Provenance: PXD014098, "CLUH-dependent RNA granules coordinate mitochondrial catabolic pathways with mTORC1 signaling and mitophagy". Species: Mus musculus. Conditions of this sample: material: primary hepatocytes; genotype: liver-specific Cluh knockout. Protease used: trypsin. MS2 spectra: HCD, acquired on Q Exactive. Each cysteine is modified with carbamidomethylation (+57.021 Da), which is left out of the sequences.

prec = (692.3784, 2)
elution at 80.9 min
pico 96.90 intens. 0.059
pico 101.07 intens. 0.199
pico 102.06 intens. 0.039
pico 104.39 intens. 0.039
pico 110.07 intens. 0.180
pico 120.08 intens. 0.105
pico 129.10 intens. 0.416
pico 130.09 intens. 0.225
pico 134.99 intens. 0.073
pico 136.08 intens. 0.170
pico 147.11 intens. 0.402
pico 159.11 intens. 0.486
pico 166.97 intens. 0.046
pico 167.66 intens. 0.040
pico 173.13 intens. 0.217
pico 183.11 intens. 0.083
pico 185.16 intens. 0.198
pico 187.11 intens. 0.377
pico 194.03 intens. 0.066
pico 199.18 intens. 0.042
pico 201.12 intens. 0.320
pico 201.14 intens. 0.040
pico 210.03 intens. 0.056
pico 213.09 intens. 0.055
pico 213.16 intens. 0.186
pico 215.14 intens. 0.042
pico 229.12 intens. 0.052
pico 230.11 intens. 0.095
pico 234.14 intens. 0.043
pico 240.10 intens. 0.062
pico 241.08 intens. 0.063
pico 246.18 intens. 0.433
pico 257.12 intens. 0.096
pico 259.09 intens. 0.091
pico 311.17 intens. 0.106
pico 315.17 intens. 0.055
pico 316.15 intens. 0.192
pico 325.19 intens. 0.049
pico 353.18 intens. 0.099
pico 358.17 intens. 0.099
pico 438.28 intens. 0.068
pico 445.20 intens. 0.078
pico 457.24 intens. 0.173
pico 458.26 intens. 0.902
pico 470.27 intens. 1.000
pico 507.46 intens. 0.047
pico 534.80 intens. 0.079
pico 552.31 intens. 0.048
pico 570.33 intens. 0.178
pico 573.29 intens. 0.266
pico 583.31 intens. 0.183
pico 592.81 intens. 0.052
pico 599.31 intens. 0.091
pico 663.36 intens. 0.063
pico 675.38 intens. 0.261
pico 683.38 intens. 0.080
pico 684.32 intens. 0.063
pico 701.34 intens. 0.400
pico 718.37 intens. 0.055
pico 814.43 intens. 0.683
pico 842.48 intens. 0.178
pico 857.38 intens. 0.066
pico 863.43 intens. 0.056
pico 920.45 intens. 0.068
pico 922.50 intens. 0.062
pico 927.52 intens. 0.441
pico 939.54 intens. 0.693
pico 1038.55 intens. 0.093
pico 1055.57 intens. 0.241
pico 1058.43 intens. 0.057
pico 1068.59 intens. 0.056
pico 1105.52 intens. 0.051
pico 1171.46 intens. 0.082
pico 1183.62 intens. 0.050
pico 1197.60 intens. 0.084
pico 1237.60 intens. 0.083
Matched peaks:
147.11 → y1+
246.18 → y2+
458.26 → y4+
573.29 → y5+
701.34 → y6+
814.43 → y7+
927.52 → y8+
1055.57 → y9+
1183.62 → y10+
201.12 → b2+
457.24 → b4+
570.33 → b5+
129.10 → y1-H2O+
130.09 → y1-NH3+
684.32 → y6-NH3+
1038.55 → y9-NH3+
583.31 → y10-H2O++
183.11 → b2-H2O+
311.17 → b3-H2O+
552.31 → b5-H2O+
173.13 → a2+
683.38 → p-H2O++
213.09 → DP internal
230.11 → TQ internal
257.12 → QQ internal
358.17 → TQQ internal
101.07 → imm. Q
Peptide: VTQQLIQDPDVK - firm
Modified residues: none
Elemental formula: C60H102N16O21
Precursor mass error: +1.2 ppm
Share of listed intensity explained: 51%
Bonds covered: 9 of 11
Protein match: Arylacetamide deacetylase (Aadac, Q99PG0)
Protein positions: 197-208
Precursor neutral mass: 1382.742 Da
Order not shown by the fragments: V1-T2, P9-D10